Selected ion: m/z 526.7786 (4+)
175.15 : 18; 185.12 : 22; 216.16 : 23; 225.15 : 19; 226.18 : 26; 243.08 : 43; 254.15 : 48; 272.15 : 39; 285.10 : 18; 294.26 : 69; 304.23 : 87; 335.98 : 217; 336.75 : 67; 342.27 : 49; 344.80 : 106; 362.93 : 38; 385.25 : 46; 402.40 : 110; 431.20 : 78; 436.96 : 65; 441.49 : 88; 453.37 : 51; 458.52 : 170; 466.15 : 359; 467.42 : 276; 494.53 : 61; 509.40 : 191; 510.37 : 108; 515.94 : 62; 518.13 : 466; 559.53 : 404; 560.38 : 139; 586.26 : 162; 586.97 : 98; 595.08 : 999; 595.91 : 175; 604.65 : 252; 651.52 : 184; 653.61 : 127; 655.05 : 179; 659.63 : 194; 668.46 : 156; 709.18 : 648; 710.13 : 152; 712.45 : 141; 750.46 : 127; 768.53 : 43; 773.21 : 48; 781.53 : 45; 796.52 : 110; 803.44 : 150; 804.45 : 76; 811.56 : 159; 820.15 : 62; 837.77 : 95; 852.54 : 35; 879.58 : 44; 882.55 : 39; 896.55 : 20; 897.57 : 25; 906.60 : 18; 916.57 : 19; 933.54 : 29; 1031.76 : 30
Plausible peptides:
1. RPVLNESHLAAIDQEHFK (prob. 50%)
2. RPVLNESHIAAIDQEHFK (prob. 50%)
I/L variants: identical fragment masses.
Fragment assignments for the first candidate: y3²⁺ 216.16; a2 226.18; b2 254.15; y2 294.26; y5²⁺ 344.80; y6²⁺ 402.40; y12³⁺ 466.15; b8²⁺ 467.42; b10²⁺ 559.53; y4 560.38; b11²⁺ 595.08; b16³⁺ 604.65; b12²⁺ 651.52; b17³⁺ 653.61; y11²⁺ 655.05; b13²⁺ 709.18; a7 768.53; b14²⁺ 773.21; b7 796.52; y6 803.44; y6 13C 804.45; y14²⁺ 820.15; b15²⁺ 837.77; b8 933.54

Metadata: This sample is of Staphylococcus aureus subsp. aureus str. Newman origin. Sample conditions: strain: Newman; material: cells; medium: chemically defined medium without methionine; treatment: methionine addition after methionine deprivation; dose: 10 mM methionine. Cleavage enzyme: trypsin. Expect fragment mass errors of up to 0.5 m/z.